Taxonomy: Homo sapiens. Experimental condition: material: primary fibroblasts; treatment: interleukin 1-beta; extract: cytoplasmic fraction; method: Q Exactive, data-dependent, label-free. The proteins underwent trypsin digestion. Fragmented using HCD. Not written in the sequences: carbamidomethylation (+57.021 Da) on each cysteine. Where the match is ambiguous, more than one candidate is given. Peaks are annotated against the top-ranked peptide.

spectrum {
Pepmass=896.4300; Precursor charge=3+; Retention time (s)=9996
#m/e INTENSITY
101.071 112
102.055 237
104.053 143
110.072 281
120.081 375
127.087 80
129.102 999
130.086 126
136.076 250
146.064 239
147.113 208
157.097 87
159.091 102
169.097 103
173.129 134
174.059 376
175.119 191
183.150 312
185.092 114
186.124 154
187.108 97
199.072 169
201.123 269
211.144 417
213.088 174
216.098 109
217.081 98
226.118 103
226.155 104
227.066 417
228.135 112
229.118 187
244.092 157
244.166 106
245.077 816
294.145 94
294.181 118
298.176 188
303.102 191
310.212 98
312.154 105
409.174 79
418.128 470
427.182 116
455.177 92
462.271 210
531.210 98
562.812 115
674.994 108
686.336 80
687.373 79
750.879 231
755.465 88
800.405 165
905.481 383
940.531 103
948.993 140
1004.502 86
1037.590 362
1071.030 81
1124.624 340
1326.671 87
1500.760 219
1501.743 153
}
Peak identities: imm(Q) at 101.07; imm(E) at 102.06; imm(M) at 104.05; imm(F) at 120.08; y1-H2O at 129.10; y1-NH3 at 130.09; y1 at 147.11; y2 at 294.18; int. SPL at 298.18; int. PLV at 310.21; y4 at 462.27; y10++ at 562.81; y6 at 687.37; y14++ at 750.88; y15++ at 800.41; y17++ at 905.48; y8 at 940.53; y18++ at 948.99; y19-NH3++ at 1004.50; y9 at 1037.59; y10 at 1124.62; y12 at 1326.67; y14 at 1500.76
Top candidate: [Carbamyl]-M[Oxidation]EDLDQSPLVSSSDSPPRPQPAFK (99%)
PTMs: carbamylation on the N-terminus and oxidation on M1; Monoisotopic mass: 2686.2545 Da; Explained intensity: 41%; Bonds covered: 12 of 23; Protein: Reticulon-4 (RTN4, Q9NQC3); Organism: Homo sapiens; Neutral mass: 2686.268 Da